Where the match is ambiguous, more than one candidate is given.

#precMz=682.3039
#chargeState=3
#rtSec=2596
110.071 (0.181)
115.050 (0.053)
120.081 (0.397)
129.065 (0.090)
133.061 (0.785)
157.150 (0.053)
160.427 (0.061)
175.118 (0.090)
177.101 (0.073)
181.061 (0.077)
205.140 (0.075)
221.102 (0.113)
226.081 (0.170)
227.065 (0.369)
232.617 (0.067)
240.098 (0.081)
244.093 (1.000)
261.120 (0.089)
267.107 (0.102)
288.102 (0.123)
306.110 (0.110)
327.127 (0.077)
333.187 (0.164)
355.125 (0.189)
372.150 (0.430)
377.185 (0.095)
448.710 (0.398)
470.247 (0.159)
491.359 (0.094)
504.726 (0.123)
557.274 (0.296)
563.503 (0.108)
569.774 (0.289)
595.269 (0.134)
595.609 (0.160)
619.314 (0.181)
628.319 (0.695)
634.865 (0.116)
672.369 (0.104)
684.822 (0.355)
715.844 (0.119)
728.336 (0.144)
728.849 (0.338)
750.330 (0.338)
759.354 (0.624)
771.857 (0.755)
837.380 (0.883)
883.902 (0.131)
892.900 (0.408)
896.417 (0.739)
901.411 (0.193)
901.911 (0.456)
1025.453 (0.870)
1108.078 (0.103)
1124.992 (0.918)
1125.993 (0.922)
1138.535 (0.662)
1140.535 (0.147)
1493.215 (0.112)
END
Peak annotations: 175.118 (y1 +R); 333.187 (y3 +GT); 470.247 (y4 +H); 557.274 (y5 +S); 628.319 (y6 +A); 759.354 (y7 +M); 896.417 (y8 +H); 448.710 (y8 2+); 1025.453 (y9 +E); 1138.535 (y10 +I); 569.774 (y10 2+); 619.314 (y11 2+ +V); 684.822 (y12 2+ +M); 728.336 (y13 2+ +S); 771.857 (y14 2+ +S); 837.380 (y15 2+ +M); 901.411 (y16 2+ +Q); 244.093 (b2 +DQ); 372.150 (b3 +Q); 504.726 (y9-NH3 2+); 892.900 (y16-NH3 2+); 226.081 (b2-H2O); 227.065 (b2-NH3); 355.125 (b3-NH3); 267.107 (int EH); 288.102 (int MSS-H2O); 306.110 (int MSS); 110.071 (immonium H)
Ranking: {"DQQMSSMVIEHMASHGTR": "99%"}
Error: -1.3 ppm; Bonds covered: 15 of 17; Observed mass: 2043.890 Da; Order taken from the database: D1-Q2, G16-T17

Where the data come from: The origin of the sample is Homo sapiens. Peptides were fragmented with HCD.